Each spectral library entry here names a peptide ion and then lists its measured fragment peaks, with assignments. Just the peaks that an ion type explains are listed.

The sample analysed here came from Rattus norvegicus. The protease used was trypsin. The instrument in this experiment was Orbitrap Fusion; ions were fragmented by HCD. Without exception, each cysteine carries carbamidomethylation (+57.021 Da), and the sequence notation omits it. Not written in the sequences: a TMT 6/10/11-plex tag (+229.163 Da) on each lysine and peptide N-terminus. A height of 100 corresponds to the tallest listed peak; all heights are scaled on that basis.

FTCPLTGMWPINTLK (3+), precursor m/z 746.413
120.081 : 33 = immonium F
159.092 : 69 = immonium W
230.170 : 100 = cleaved tag
376.277 : 75 = y1
489.361 : 29 = y2
590.409 : 22 = y3
638.318 : 94 = b3
704.452 : 50 = y4
914.588 : 50 = y6
1006.524 : 56 = b7
1137.565 : 30 = b8
ID confidence: very high

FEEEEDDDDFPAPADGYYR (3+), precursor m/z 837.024
120.081 : 81 = immonium F
136.076 : 33 = immonium Y
141.102 : 35 = int. PA-CO
158.092 : 12 = y1-NH3
169.097 : 13 = int. PA
175.119 : 38 = y1
230.170 : 100 = cleaved tag
231.061 : 10 = int. DD
284.124 : 20 = int. PAD
321.156 : 15 = y2-NH3
341.146 : 10 = int. PADG
349.244 : 11 = a1
377.239 : 24 = b1
478.288 : 9 = a2
506.282 : 32 = b2
558.267 : 68 = y4
607.329 : 20 = a3
635.325 : 32 = b3
673.294 : 16 = y5
736.373 : 9 = a4
744.331 : 16 = y6
764.368 : 28 = b4
841.384 : 33 = y7
893.411 : 10 = b5
1008.436 : 12 = b6
1009.474 : 34 = y9
1238.487 : 10 = b8
1353.517 : 19 = b9
ID confidence: very high